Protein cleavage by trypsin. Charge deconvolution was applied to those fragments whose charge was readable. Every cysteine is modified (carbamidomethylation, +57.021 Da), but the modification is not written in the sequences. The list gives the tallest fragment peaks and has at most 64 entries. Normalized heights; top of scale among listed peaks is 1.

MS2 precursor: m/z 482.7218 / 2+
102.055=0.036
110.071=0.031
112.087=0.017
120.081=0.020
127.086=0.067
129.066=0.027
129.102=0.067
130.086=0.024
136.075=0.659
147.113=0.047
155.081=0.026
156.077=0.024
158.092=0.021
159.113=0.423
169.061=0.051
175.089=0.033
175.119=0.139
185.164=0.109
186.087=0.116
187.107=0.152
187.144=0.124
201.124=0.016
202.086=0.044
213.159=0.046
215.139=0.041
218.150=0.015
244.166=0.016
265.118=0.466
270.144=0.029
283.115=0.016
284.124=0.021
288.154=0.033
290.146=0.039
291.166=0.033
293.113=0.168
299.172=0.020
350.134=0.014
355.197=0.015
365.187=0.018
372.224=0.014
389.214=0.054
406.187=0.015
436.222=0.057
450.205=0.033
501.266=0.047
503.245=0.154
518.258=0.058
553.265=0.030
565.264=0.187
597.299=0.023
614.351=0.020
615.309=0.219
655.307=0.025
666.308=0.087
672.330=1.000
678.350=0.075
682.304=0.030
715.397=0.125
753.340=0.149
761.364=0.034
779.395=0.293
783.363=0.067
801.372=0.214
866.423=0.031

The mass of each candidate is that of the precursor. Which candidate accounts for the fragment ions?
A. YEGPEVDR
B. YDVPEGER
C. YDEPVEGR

(A)

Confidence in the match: 0.99
Interpreted peaks: imm E (102.055) | imm R-NH3 (112.087) | internal GP-CO (127.086) | imm Y (136.075) | internal GP (155.081) | y1-NH3 (158.092) | y1 (175.119) | a2 (265.118) | internal EGP (284.124) | y2 (290.146) | b2 (293.113) | b3 (350.134) | y3 (389.214) | y4 (518.258) | y5-H2O (597.299) | y5 (615.309) | y6-NH3 (655.307) | y6 (672.330) | y7-H2O (783.363) | y7 (801.372)